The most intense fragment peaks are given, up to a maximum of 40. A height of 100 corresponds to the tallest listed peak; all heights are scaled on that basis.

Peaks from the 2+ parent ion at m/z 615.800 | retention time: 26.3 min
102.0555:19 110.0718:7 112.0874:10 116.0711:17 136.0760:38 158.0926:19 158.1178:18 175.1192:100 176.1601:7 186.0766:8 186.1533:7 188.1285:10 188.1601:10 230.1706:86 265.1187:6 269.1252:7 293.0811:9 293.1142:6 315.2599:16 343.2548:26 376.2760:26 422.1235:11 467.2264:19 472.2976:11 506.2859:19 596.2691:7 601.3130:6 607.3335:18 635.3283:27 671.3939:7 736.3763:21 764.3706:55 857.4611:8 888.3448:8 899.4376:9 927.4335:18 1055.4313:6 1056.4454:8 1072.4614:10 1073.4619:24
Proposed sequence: (tmt)-LM(diox)EEYER
Probability: 0.90
Lower-ranked matches: none
Modifications: a TMT 6/10/11-plex tag on the N-terminus and dioxidation on M2; Molecular formula: C49[13C]4H84N11[15N]O19S; Theoretical neutral mass: 1229.5801 Da; Protein: Alpha-actinin-2 (Actn2, Q9JI91); Position in protein: 282-288; Residues whose order the peaks leave open: none
Peak assignments: imm E (102.0555); imm R-NH3 (112.0874); imm Y (136.0760); y1-NH3 (158.0926); y1 (175.1192); cleaved tag (230.1706); int(EY-CO) (265.1187); int(M(diox)E) (293.0811); int(EY) (293.1142); a1 (315.2599); b1 (343.2548); int(M(diox)EE) (422.1235); y3 (467.2264); b2 (506.2859); y4 (596.2691); a3 (607.3335); b3 (635.3283); a4 (736.3763); b4 (764.3706); y6 (888.3448); a5 (899.4376); b5 (927.4335)

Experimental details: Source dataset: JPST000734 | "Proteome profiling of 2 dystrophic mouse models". This one is from Mus musculus. The proteins were cleaved with trypsin. Mass spectrometer Q Exactive, fragmentation HCD.